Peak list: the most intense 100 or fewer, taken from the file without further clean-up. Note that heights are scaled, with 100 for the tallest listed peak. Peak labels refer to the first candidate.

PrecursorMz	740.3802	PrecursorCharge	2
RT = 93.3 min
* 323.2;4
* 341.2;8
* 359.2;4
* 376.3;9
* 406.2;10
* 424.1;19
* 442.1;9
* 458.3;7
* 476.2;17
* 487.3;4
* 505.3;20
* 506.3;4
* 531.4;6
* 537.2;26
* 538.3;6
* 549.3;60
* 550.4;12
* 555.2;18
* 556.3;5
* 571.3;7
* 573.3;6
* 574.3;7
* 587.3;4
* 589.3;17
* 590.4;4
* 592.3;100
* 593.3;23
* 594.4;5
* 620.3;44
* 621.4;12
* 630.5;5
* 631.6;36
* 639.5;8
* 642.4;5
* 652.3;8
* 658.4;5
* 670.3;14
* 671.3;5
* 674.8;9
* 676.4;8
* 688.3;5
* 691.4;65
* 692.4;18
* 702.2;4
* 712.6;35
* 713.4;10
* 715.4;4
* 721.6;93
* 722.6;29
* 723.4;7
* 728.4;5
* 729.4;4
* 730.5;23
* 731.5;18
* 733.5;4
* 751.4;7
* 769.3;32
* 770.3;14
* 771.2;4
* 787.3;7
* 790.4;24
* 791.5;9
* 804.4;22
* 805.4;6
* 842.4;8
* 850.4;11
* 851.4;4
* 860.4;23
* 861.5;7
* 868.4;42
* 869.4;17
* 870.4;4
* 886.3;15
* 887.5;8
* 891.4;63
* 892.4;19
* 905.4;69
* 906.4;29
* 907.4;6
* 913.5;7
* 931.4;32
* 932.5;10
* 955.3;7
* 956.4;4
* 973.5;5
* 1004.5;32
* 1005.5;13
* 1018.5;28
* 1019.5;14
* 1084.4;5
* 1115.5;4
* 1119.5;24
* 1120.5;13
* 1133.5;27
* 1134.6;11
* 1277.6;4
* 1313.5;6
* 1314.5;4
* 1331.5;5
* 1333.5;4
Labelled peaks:
| m/z | ion |
|---|---|
| 549.3 | y5 |
| 620.3 | y6 |
| 804.4 | y8 |
| 891.4 | y9 |
| 1004.5 | y10 |
| 1133.5 | y11 |
| 631.6 | y12^2 |
| 674.8 | y13^2 |
| 476.2 | b4 |
| 589.3 | b5 |
| 676.4 | b6 |
| 860.4 | b8 |
| 931.4 | b9 |
| 1333.5 | b13 |
| 715.4 | y7-H2O |
| 787.3 | y8-NH3 |
| 458.3 | b4-H2O |
| 571.3 | b5-H2O |
| 658.4 | b6-H2O |
| 842.4 | b8-H2O |
| 913.5 | b9-H2O |
| 550.4 | y5 isotope |
| 590.4 | b5 isotope |
| 621.4 | y6 isotope |
| 805.4 | y8 isotope |
| 861.5 | b8 isotope |
| 892.4 | y9 isotope |
| 932.5 | b9 isotope |
| 1005.5 | y10 isotope |
| 1134.6 | y11 isotope |
Match: MSKEISALAPSSMK
Est. probability: 99%
Mods: none; Formula: C62H110N16O21S2; Precursor error: -1.0 ppm; Intensity explained: 33%; Measured neutral mass: 1478.746 Da

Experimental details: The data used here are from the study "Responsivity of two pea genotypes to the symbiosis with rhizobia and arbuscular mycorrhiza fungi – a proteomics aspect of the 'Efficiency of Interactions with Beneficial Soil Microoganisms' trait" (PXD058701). The biological material was derived from Lathyrus oleraceus. Protein digestion was performed with trypsin. The peptide ions were fragmented by CID; the mass spectrometer was LTQ Orbitrap. Fragments were measured at unit resolution, so match them within 0.5 m/z.